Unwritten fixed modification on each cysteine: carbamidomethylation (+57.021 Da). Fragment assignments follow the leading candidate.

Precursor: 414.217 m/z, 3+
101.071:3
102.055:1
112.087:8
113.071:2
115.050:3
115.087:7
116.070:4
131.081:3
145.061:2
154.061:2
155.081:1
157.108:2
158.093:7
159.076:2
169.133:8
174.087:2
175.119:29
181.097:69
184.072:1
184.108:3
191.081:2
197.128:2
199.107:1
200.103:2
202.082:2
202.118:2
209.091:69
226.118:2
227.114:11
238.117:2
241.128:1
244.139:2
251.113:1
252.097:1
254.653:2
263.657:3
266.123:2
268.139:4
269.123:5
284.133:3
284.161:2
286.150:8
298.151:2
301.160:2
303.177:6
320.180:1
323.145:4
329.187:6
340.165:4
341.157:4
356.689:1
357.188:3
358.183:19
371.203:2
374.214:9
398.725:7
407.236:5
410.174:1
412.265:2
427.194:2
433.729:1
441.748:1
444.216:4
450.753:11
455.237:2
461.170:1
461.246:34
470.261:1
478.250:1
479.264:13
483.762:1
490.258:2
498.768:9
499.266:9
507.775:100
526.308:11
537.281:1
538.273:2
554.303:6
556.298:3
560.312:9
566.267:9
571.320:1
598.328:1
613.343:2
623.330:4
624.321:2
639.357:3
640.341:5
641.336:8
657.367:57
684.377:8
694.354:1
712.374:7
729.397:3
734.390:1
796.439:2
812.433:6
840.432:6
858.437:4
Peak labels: y1 at 175.119, y2 at 303.177, y3 at 374.214, y4 at 461.246, y5 at 560.312, y6 at 657.367, y6++ at 329.187, y7++ at 407.236, y8++ at 450.753, y9++ at 479.264, y10++ at 507.775, y11++ at 556.298, y11+++ at 371.203, y1-H2O at 157.108, y1-NH3 at 158.093, y2-NH3 at 286.150, y3-NH3 at 357.188, y4-NH3 at 444.216, y6-H2O at 639.357, y6-NH3 at 640.341, y6-H2O++ at 320.180, y7-NH3 at 796.439, y7-NH3++ at 398.725, y8-H2O++ at 441.748, y9-H2O++ at 470.261, y10-H2O++ at 498.768, y10-NH3++ at 499.266, b2-H2O at 209.091, b6-H2O at 566.267, a1 at 102.055, a2 at 199.107, internal GG at 115.050, internal SA-CO at 131.081, internal GS at 145.061, internal PG at 155.081, internal SA at 159.076, internal PV-CO at 169.133, internal GGS-H2O at 184.072, internal PV at 197.128, internal AQ at 200.103, internal GGS at 202.082, internal SR at 244.139, internal PVS at 284.161, internal GSR at 301.160, internal GGSR at 358.183, internal PGGSR at 455.237, imm Q at 101.071, imm R-NH3 at 112.087
Best hit: EPGGSRPVSAQR (almost certain, 99%)
PTMs: none
Chemical formula: C50H85N19O18
Theoretical neutral mass: 1239.6320 Da
Matched intensity: 68%
Neutral mass: 1239.629 Da

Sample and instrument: The sample: run type: standard. Fragmented using HCD. These are synthetic peptides, not a digest.